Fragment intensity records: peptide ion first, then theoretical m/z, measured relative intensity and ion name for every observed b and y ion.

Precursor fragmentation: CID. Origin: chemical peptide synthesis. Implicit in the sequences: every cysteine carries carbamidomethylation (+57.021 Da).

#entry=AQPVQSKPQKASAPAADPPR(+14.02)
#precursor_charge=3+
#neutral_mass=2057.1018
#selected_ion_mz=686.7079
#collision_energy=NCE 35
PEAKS
pk 200.103 1 <b2>
pk 369.201 3 <y7 2+>
pk 383.240 53 <y3>
pk 482.764 2 <b9 2+>
pk 498.267 1 <y4>
pk 569.304 1 <y5>
pk 582.330 1 <b11 2+>
pk 611.315 2 <b6>
pk 625.846 2 <b12 2+>
pk 640.341 2 <y6>
pk 660.357 5 <y13 2+>
pk 661.365 14 <b13 2+>
pk 724.404 2 <y14 2+>
pk 737.394 16 <y7>
pk 739.410 13 <b7>
pk 767.920 3 <y15 2+>
pk 808.431 2 <y8>
pk 831.950 3 <y16 2+>
pk 838.442 100 <b17 2+>
pk 881.484 2 <y17 2+>
pk 895.463 3 <y9>
pk 930.010 48 <y18 2+>
pk 964.521 1 <b9>
pk 966.500 2 <y10>
pk 1321.722 2 <b13>

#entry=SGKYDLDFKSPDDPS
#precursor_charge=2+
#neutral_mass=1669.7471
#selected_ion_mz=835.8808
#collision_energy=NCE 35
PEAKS
pk 273.156 2 <b3>
pk 318.130 3 <y3>
pk 436.219 6 <b4>
pk 530.209 13 <y5>
pk 551.246 11 <b5>
pk 617.241 18 <y6>
pk 618.275 5 <y11 2+>
pk 619.806 2 <b11 2+>
pk 664.330 15 <b6>
pk 677.320 8 <b12 2+>
pk 734.833 100 <b13 2+>
pk 745.336 11 <y7>
pk 763.854 10 <y13 2+>
pk 779.357 33 <b7>
pk 783.360 6 <b14 2+>
pk 792.365 3 <y14 2+>
pk 892.405 31 <y8>
pk 926.425 18 <b8>
pk 1007.432 15 <y9>
pk 1054.520 29 <b9>
pk 1120.516 10 <y10>
pk 1141.552 12 <b10>
pk 1235.543 8 <y11>
pk 1353.632 8 <b12>
pk 1398.606 8 <y12>
pk 1468.659 58 <b13>

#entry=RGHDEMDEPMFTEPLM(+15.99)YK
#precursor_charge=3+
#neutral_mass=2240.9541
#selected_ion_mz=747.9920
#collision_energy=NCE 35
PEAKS
pk 229.109 1 <y3 2+>
pk 285.651 13 <y4 2+>
pk 298.133 1 <b5 2+>
pk 310.176 6 <y2>
pk 334.178 2 <y5 2+>
pk 351.189 2 <b3>
pk 363.653 1 <b6 2+>
pk 398.699 1 <y6 2+>
pk 421.167 19 <b7 2+>
pk 449.223 3 <y7 2+>
pk 457.212 4 <y3>
pk 466.216 6 <b4>
pk 485.688 27 <b8 2+>
pk 522.757 12 <y8 2+>
pk 534.214 57 <b9 2+>
pk 570.296 2 <y4>
pk 588.277 3 <y9 2+>
pk 595.258 5 <b5>
pk 599.734 47 <b10 2+>
pk 636.804 59 <y10 2+>
pk 667.348 100 <y5>
pk 673.269 41 <b11 2+>
pk 701.325 12 <y11 2+>
pk 723.792 43 <b12 2+>
pk 726.299 12 <b6>
pk 788.314 97 <b13 2+>
pk 796.391 36 <y6>
pk 824.359 2 <y13 2+>
pk 836.840 2 <b14 2+>
pk 841.326 18 <b7>
pk 888.880 4 <y14 2+>
pk 893.382 7 <b15 2+>
pk 897.439 67 <y7>
pk 966.900 19 <b16 2+>
pk 970.368 64 <b8>
pk 1014.923 1 <y16 2+>
pk 1044.507 39 <y8>
pk 1048.432 11 <b17 2+>
pk 1175.547 8 <y9>
pk 1198.462 18 <b10>
pk 1272.600 11 <y10>
pk 1345.530 4 <b11>
pk 1401.643 2 <y11>
pk 1575.620 1 <b13>